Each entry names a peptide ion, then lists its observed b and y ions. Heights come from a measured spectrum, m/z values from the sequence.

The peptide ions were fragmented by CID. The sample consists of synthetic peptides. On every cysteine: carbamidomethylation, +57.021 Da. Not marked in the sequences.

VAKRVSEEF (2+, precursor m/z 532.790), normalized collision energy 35
965.5051 (7) "y8"
899.4945 (21) "b8"
894.4680 (20) "y7"
770.4519 (38) "b7"
766.3730 (17) "y6"
641.4093 (13) "b6"
610.2719 (2) "y5"
554.3773 (16) "b5"
511.2035 (2) "y4"
483.2562 (48) "y8^2"
455.3089 (15) "b4"
450.2509 (100) "b8^2"
447.7376 (42) "y7^2"
424.1714 (2) "y3"
385.7296 (9) "b7^2"
383.6901 (1) "y6^2"
321.2083 (1) "b6^2"
299.2078 (1) "b3"
295.1288 (5) "y2"
228.1581 (1) "b4^2"
171.1128 (6) "b2"
166.0863 (10) "y1"

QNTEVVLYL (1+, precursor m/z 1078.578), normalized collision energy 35
950.5193 (1) "y8"
947.4833 (100) "b8"
836.4764 (2) "y7"
784.4199 (47) "b7"
735.4287 (2) "y6"
671.3359 (21) "b6"
606.3861 (2) "y5"
572.2675 (11) "b5"
507.3177 (3) "y4"
473.1991 (2) "b4"
408.2493 (1) "y3"
344.1565 (1) "b3"

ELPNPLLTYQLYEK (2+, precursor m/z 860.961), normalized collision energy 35
1591.8730 (1) "y13"
1574.8101 (1) "b13"
1478.7889 (3) "y12"
1445.7675 (1) "b12"
1381.7362 (1) "y11"
1282.7042 (1) "b11"
1267.6932 (15) "y10"
1170.6405 (1) "y9"
1169.6201 (1) "b10"
1057.5564 (9) "y8"
1041.5615 (1) "b9"
944.4724 (17) "y7"
878.4982 (1) "b8"
843.4247 (9) "y6"
796.4401 (1) "y13^2"
777.4505 (3) "b7"
739.8981 (100) "y12^2"
691.3718 (1) "y11^2"
680.3614 (2) "y5"
664.3665 (1) "b6"
634.3503 (3) "y10^2"
552.3028 (2) "y4"
551.2824 (1) "b5"
529.2819 (1) "y8^2"
472.7398 (1) "y7^2"
454.2296 (1) "b4"
439.2187 (2) "y3"
340.1867 (1) "b3"
276.1554 (1) "y2"
243.1339 (1) "b2"

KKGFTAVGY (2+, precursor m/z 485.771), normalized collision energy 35
842.4407 (9) "y8"
789.4617 (30) "b8"
732.4403 (100) "b7"
714.3457 (5) "y7"
657.3243 (1) "y6"
633.3719 (23) "b6"
562.3348 (7) "b5"
510.2558 (4) "y5"
461.2871 (10) "b4"
409.2082 (3) "y4"
395.2345 (17) "b8^2"
366.7238 (15) "b7^2"
338.1711 (12) "y3"
317.1896 (1) "b6^2"
314.2187 (1) "b3"
257.1972 (5) "b2"
239.1026 (70) "y2"
231.1472 (1) "b4^2"
182.0812 (34) "y1"

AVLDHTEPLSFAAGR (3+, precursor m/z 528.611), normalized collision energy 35
1210.6102 (1) "b11"
1063.5419 (9) "b10"
1048.5422 (1) "y10"
976.5098 (23) "b9"
947.4945 (1) "y9"
863.4258 (4) "b8"
818.4519 (5) "y8"
766.3730 (51) "b7"
721.3992 (5) "y7"
707.3597 (54) "y13^2"
705.3566 (2) "b14^2"
676.8459 (31) "b13^2"
650.8177 (6) "y12^2"
641.3273 (41) "b12^2"
637.3304 (2) "b6"
608.3151 (100) "y6"
605.8088 (24) "b11^2"
593.3042 (2) "y11^2"
536.2827 (1) "b5"
532.2745 (1) "b10^2"
521.2831 (30) "y5"
488.7585 (72) "b9^2"
474.2509 (1) "y9^2"
432.2165 (36) "b8^2"
409.7296 (59) "y8^2"
399.2238 (2) "b4"
383.6901 (7) "b7^2"
374.2146 (82) "y4"
361.2032 (3) "y7^2"
319.1689 (1) "b6^2"
304.6612 (28) "y6^2"
303.1775 (43) "y3"
284.1969 (1) "b3"
261.1452 (13) "y5^2"
232.1404 (11) "y2"
187.6110 (1) "y4^2"
175.1190 (2) "y1"
171.1128 (6) "b2"
152.0924 (1) "y3^2"

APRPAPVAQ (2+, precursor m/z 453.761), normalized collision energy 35
760.4464 (100) "b8"
738.4257 (1) "y7"
689.4093 (81) "b7"
590.3409 (2) "b6"
582.3246 (13) "y6"
493.2881 (22) "b5"
485.2718 (1) "y5"
418.2429 (2) "y8^2"
414.2347 (19) "y4"
380.7269 (26) "b8^2"
369.7165 (1) "y7^2"
345.2083 (6) "b7^2"
325.1983 (12) "b3"
317.1819 (1) "y3"
295.6741 (2) "b6^2"
247.1477 (1) "b5^2"
218.1135 (41) "y2"
211.6292 (1) "b4^2"
169.0972 (1) "b2"
147.0764 (29) "y1"

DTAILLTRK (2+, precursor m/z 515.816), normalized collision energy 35
915.5986 (1) "y8"
884.5200 (10) "b8"
814.5509 (11) "y7"
743.5138 (26) "y6"
728.4189 (1) "b7"
630.4297 (100) "y5"
627.3712 (3) "b6"
517.3456 (1) "y4"
458.3029 (28) "y8^2"
442.7636 (1) "b8^2"
407.7791 (26) "y7^2"
404.2616 (27) "y3"
401.2031 (22) "b4"
372.2605 (15) "y6^2"
315.7185 (3) "y5^2"
303.2139 (5) "y2"
288.1190 (24) "b3"
259.1765 (1) "y4^2"
217.0819 (4) "b2"
147.1128 (1) "y1"

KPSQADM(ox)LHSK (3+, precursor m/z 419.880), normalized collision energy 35
1129.5306 (2) "y10"
945.4459 (3) "y8"
631.3232 (4) "y5"
627.3097 (6) "b6"
565.2690 (100) "y10^2"
556.2637 (17) "b10^2"
516.7426 (17) "y9^2"
512.7477 (14) "b9^2"
473.2266 (9) "y8^2"
444.2182 (3) "b8^2"
441.2456 (9) "b4"
409.1973 (18) "y7^2"
387.6762 (13) "b7^2"
373.6787 (15) "y6^2"
371.2037 (5) "y3"
316.1653 (19) "y5^2"
314.1585 (6) "b6^2"
234.1448 (12) "y2"
226.1550 (8) "b2"
221.1264 (2) "b4^2"
186.1055 (1) "y3^2"
147.1128 (3) "y1"

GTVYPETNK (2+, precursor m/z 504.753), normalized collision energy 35
862.3941 (2) "b8"
850.4305 (14) "y7"
751.3621 (74) "y6"
748.3512 (1) "b7"
647.3035 (1) "b6"
588.2988 (100) "y5"
518.2609 (1) "b5"
491.2460 (2) "y4"
476.2427 (2) "y8^2"
425.7189 (34) "y7^2"
421.2082 (38) "b4"
376.1847 (12) "y6^2"
362.2034 (2) "y3"
294.6530 (2) "y5^2"
261.1557 (1) "y2"
258.1448 (9) "b3"
246.1266 (1) "y4^2"
159.0764 (2) "b2"
147.1128 (1) "y1"

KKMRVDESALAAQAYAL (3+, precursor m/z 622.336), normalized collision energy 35
1229.6671 (1) "b11"
1107.5681 (1) "y11"
1045.5459 (1) "b9"
974.5088 (1) "b8"
891.4935 (1) "y9"
887.4767 (2) "b7"
868.9536 (85) "y16^2"
867.4538 (86) "b16^2"
831.9352 (100) "b15^2"
820.4564 (1) "y8"
804.9061 (1) "y15^2"
758.4341 (1) "b6"
750.4036 (62) "b14^2"
739.3859 (1) "y14^2"
714.8850 (22) "b13^2"
707.3723 (2) "y7"
650.8557 (11) "b12^2"
643.4072 (1) "b5"
636.3351 (3) "y6"
615.3372 (7) "b11^2"
579.8186 (63) "b10^2"
565.2980 (4) "y5"
544.3388 (2) "b4"
523.2766 (4) "b9^2"
444.2420 (3) "b7^2"
437.2395 (2) "y4"
388.2377 (1) "b3"
379.7207 (2) "b6^2"
366.2024 (2) "y3"
322.2072 (1) "b5^2"
257.1972 (1) "b2"
203.1390 (6) "y2"

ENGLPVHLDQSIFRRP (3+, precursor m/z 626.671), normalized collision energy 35
1450.7325 (1) "b13"
1131.6270 (1) "y9"
1103.5480 (1) "b10"
1018.5428 (1) "y8"
975.4894 (1) "b9"
903.5159 (2) "y7"
881.9710 (3) "b15^2"
860.4625 (1) "b8"
817.9599 (14) "y14^2"
803.9205 (1) "b14^2"
789.4492 (4) "y13^2"
775.4573 (1) "y6"
747.3784 (1) "b7"
732.9072 (100) "y12^2"
725.8699 (1) "b13^2"
688.4253 (1) "y5"
684.3807 (3) "y11^2"
652.3357 (1) "b12^2"
634.8466 (8) "y10^2"
610.3195 (3) "b6"
595.7936 (3) "b11^2"
575.3412 (2) "y4"
566.3171 (3) "y9^2"
552.2776 (1) "b10^2"
511.2511 (1) "b5"
509.7751 (3) "y8^2"
452.2616 (8) "y7^2"
430.7349 (1) "b8^2"
428.2728 (1) "y3"
414.1983 (2) "b4"
388.2323 (1) "y6^2"
374.1928 (1) "b7^2"
301.1143 (2) "b3"
288.1743 (1) "y4^2"
272.1717 (1) "y2"
244.0928 (1) "b2"

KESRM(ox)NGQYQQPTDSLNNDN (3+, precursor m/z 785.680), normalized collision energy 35
1707.7205 (1) "y15"
1593.6776 (1) "y14"
1536.6561 (1) "y13"
1463.6696 (1) "b12"
1408.5975 (2) "y12"
1366.6168 (1) "b11"
1245.5342 (1) "y11"
1238.5582 (1) "b10"
1117.4756 (6) "y10"
1113.9695 (2) "y19^2"
1111.9902 (28) "b19^2"
1110.4996 (1) "b9"
1054.4767 (16) "b18^2"
1049.4481 (2) "y18^2"
1005.9321 (1) "y17^2"
997.4553 (21) "b17^2"
989.4171 (32) "y9"
947.4363 (1) "b8"
940.4338 (30) "b16^2"
892.3643 (1) "y8"
883.8918 (9) "b15^2"
840.3757 (21) "b14^2"
819.3777 (1) "b7"
791.3166 (1) "y7"
762.3563 (4) "b6"
732.3384 (3) "b12^2"
683.8121 (100) "b11^2"
676.2897 (10) "y6"
648.3134 (1) "b5"
619.7828 (29) "b10^2"
589.2576 (2) "y5"
555.7535 (7) "b9^2"
501.2780 (1) "b4"
476.1736 (3) "y4"
474.2218 (5) "b8^2"
410.1925 (1) "b7^2"
381.6818 (1) "b6^2"
362.1306 (2) "y3"
345.1768 (1) "b3"
324.6603 (1) "b5^2"
258.1448 (1) "b2"
251.1426 (1) "b4^2"
248.0877 (1) "y2"